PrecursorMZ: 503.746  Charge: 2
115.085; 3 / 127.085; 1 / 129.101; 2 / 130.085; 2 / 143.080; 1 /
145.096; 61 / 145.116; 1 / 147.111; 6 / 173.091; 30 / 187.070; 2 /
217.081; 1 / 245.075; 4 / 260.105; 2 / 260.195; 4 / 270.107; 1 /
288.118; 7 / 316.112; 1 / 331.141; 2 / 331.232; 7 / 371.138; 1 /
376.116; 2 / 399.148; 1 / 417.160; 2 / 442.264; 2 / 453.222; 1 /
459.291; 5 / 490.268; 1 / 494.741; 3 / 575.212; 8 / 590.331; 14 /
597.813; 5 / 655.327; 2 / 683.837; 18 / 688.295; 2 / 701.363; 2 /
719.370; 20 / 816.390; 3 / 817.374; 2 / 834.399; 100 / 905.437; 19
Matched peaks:
y7 834.399
a2 145.096
b2 173.091
y6 719.370
y8 905.437
y5 590.331
y3 331.232
b3 288.118
y1 147.111
y4 459.291
internal-DE 245.075
y2 260.195
precursor-H2O++ 494.741
y7-H2O 816.390
y1-NH3 130.085
y4-NH3 442.264
y6-H2O 701.363
y1-H2O 129.101
y7-NH3 817.374
internal-MQA 331.141
b4 417.160
internal-AD 187.070
internal-MQ 260.105
internal-DEM 376.116
b3-H2O 270.107
internal-DE-CO 217.081
b4-H2O 399.148
internal-ADE 316.112
y8++ 453.222
Best match: TADEMQALK
Confidence: 0.99
Mods: none; Monoisotopic mass: 1005.4801 Da; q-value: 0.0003; Precursor neutral mass: 1005.477 Da; Residues the ladder does not order: none

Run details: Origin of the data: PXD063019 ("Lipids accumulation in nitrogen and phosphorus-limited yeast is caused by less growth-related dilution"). Species listed for the study: Yarrowia lipolytica and Rhodotorula toruloides. Conditions of this sample: strain: IFO0880; material: cells; method: label-free data-dependent acquisition, Orbitrap Fusion Lumos. The proteins had been digested by trypsin. Tandem mass spectra were obtained by HCD.